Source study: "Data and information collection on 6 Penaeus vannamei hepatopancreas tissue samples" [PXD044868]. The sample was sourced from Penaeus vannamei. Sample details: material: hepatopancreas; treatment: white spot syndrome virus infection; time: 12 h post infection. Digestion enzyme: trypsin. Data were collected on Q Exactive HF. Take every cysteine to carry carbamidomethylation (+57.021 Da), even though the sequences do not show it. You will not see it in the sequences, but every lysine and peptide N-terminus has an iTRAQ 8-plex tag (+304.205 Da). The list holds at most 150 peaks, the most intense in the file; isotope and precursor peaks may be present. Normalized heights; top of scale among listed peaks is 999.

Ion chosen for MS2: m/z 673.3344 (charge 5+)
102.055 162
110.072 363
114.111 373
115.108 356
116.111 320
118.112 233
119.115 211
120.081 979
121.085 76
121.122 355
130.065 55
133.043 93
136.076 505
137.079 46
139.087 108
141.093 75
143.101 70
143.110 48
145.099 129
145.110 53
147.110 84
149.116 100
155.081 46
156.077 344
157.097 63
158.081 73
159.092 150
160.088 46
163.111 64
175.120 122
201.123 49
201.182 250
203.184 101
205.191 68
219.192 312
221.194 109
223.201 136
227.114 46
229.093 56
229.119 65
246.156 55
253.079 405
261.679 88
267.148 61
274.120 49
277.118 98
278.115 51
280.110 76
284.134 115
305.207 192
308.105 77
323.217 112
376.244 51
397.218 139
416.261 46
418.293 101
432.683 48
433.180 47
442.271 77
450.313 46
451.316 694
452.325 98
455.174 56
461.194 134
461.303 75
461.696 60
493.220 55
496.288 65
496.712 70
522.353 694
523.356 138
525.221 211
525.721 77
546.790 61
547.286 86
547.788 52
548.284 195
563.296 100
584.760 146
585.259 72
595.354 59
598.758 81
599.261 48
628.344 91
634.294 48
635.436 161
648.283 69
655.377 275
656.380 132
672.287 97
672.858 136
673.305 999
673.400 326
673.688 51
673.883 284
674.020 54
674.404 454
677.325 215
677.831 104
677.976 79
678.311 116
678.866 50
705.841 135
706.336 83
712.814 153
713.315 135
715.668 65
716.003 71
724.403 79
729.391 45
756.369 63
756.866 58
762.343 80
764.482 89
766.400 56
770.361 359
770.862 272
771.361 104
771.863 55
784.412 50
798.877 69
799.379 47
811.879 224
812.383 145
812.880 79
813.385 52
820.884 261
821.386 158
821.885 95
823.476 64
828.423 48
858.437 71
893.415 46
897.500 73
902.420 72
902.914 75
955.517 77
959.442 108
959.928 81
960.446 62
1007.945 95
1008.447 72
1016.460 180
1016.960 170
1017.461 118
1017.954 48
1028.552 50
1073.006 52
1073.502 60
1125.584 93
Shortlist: {"NYRPVCGSDGETYNNICFFEIAK": 0.99}
PTMs: only the fixed ones; Formula: C134[13C]14H224N38[15N]2O45S2; Theoretical neutral mass: 3361.6321 Da; Protein's organism: Penaeus vannamei; Order not fixed by the main ion series: N1-D9, C17-F19
Annotated peaks:
451.316,y1
522.353,y2
261.679,y2++
635.436,y3
764.482,y4
677.325,b9++
705.841,b10++
770.361,b11++
820.884,b12++
902.420,b13++
959.442,b14++
1016.460,b15++
1073.006,b16++
811.879,b12-H2O++
893.415,b13-H2O++
1007.945,b15-NH3++
455.174,CFF internal
102.055,E immonium
133.043,C(cam) immonium
136.076,Y immonium
114.111,reporter
115.108,reporter
116.111,reporter
118.112,reporter
119.115,reporter
121.122,reporter
137.079,Y immonium isotope
523.356,y2 isotope
677.831,b9++ isotope
706.336,b10++ isotope
770.862,b11++ isotope
771.361,b11++ 2nd isotope
771.863,b11++ 3rd isotope
812.383,b12-H2O++ isotope
812.880,b12-H2O++ 2nd isotope
813.385,b12-H2O++ 3rd isotope
821.386,b12++ isotope
821.885,b12++ 2nd isotope
902.914,b13++ isotope
1008.447,b15-NH3++ isotope
1016.960,b15++ isotope
1017.461,b15++ 2nd isotope
1017.954,b15++ 3rd isotope
1073.502,b16++ isotope